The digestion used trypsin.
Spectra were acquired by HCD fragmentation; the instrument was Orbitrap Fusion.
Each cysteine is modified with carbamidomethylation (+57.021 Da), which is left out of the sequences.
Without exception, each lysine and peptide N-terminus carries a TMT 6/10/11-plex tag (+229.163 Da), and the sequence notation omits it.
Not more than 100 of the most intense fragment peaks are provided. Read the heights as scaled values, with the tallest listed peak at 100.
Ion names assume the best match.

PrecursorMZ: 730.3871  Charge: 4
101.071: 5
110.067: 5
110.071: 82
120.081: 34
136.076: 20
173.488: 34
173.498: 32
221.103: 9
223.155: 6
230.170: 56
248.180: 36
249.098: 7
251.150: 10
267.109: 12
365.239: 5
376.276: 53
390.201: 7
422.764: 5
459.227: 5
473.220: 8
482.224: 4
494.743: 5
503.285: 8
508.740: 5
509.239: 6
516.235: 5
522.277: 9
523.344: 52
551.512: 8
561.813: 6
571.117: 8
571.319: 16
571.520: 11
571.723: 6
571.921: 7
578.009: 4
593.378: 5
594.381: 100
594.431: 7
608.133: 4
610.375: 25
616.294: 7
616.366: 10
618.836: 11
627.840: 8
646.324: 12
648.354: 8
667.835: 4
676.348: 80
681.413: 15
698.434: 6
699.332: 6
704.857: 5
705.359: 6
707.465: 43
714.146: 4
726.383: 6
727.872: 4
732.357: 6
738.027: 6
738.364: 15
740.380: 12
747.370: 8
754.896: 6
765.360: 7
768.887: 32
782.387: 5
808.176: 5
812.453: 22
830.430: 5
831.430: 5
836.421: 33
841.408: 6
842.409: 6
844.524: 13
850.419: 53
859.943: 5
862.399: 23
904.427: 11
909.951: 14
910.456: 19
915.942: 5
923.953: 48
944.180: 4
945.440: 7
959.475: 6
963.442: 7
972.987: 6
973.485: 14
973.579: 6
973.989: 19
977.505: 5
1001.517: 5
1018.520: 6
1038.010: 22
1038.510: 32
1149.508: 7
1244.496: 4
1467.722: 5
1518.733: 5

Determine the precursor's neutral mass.
2917.519 Da, where the mass equals 4 times (m/z − 1.00728).

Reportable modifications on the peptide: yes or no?
Yes. Mods: deamidation on N7.

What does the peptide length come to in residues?
It contains 19 residues.

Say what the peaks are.
110.071: imm(H)
120.081: imm(F)
136.076: imm(Y)
223.155: int(HL-CO)
230.170: tag ion
249.098: int(EH-H2O)
251.150: int(HL)
267.109: int(EH)
365.239: a1
376.276: y1
422.764: y5++
522.277: b2
523.344: y2
561.813: b5++
594.381: y3
618.836: b6++
667.835: b7-NH3++
676.348: b7++
704.857: b8++
705.359: b8++ 13C
707.465: y4
738.027: b15+++
738.364: b15+++ 13C
740.380: b9++
765.360: b4
768.887: b10++
841.408: b11-H2O++
844.524: y5
850.419: b11++
923.953: b12++
973.485: b13++
973.989: b13++ 13C
1038.010: b14++
1038.510: b14++ 13C

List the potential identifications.
YENEKNN(deam)GAGYFVEHLAFK, probability 98%

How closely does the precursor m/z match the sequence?
The m/z calculates to 730.3877, so the error is -0.9 ppm.

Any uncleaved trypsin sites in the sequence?
missed=1; after K5.

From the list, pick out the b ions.
b2, b4, b5, b6, b7, b8, b9, b10, b11, b12, b13, b14 and b15.

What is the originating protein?
Cytochrome b-c1 complex subunit 1, mitochondrial (UQCRC1, A0A4X1T0P2), residues 89 to 107.